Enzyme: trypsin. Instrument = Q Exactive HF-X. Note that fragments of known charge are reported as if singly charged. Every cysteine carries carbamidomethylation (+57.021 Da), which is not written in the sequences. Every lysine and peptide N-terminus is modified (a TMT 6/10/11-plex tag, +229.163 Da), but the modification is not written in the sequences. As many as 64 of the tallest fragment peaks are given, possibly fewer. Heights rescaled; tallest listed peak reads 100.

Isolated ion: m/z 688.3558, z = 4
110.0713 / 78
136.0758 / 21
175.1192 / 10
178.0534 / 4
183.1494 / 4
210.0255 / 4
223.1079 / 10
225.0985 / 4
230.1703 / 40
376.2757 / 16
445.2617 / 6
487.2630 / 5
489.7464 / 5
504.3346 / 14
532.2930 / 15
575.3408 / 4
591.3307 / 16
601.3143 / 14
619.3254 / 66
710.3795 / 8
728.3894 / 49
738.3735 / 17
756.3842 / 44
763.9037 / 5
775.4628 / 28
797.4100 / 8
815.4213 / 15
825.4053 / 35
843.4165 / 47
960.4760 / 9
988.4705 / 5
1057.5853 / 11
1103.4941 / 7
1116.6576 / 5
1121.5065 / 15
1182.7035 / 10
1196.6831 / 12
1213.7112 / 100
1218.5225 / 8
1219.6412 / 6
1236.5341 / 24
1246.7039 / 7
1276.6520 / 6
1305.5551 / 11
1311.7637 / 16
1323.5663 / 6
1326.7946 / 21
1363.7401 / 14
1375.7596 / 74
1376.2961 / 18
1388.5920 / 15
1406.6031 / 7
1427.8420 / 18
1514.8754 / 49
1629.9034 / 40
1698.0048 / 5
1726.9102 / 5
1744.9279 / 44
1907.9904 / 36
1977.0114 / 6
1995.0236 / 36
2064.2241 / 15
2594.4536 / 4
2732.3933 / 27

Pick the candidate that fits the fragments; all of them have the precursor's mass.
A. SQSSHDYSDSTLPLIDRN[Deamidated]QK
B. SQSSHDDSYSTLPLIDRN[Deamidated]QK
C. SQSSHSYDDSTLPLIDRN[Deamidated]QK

C

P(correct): 0.98
Peak annotations: 1213.71 is y8, 110.07 is Imm-H, 619.33 is b4, 728.39 is a5, 1514.88 is y11, 843.42 is b6, 1744.93 is y13, 756.38 is b5, 230.17 is intact tag, 1629.90 is y12, 1995.02 is y15, 1907.99 is y14, 825.41 is b6-18, 775.46 is y4, 1236.53 is b9, 1326.79 is y9, 136.08 is Imm-Y, 1427.84 is y10, 738.37 is b5-18, 591.33 is a4, 376.28 is y1, 532.29 is b3, 1121.51 is b8, 815.42 is a6, 601.31 is b4-18, 504.33 is y2, 1196.68 is y8-17, 1305.56 is b10-18, 1218.52 is b9-18, 710.38 is internal-PLIDRN[Deamidated], 1406.60 is b11-18, 1103.49 is b8-18, 1977.01 is y15-18, 445.26 is b2, 1323.57 is b10, 1726.91 is y13-18, 1116.66 is y7, 988.47 is b16(2+), 225.10 is internal-SH